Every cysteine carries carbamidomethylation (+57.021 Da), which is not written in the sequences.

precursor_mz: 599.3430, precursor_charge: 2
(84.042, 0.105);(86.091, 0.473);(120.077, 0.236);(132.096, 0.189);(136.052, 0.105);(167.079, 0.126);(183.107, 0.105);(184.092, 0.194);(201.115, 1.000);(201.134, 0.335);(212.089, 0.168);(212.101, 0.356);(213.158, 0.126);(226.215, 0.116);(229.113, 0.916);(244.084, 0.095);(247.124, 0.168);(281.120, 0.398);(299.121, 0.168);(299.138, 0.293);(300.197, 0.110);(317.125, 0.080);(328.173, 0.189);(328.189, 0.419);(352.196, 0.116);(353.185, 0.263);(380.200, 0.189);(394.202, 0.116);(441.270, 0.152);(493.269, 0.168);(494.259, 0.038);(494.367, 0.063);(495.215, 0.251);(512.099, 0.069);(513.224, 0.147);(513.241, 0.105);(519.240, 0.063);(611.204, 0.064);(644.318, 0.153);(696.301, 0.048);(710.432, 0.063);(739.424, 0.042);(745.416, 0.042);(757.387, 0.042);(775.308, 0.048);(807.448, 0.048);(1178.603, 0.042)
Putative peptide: DIVILPNSVDL
Est. probability: 0.90
Error: +5.2 ppm
Share of listed intensity explained: 11%
Order not fixed by the main ion series: D1-V3, P6-V9, D10-L11
Peak identities: 247.124: y2 | 300.197: a3 | 328.189: b3 | 441.270: b4 | 644.318: y6

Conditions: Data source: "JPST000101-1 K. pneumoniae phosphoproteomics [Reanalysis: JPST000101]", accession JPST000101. Biological source: Klebsiella pneumoniae. Digestion of the proteins employed trypsin. The peptides were measured on TripleTOF 5600.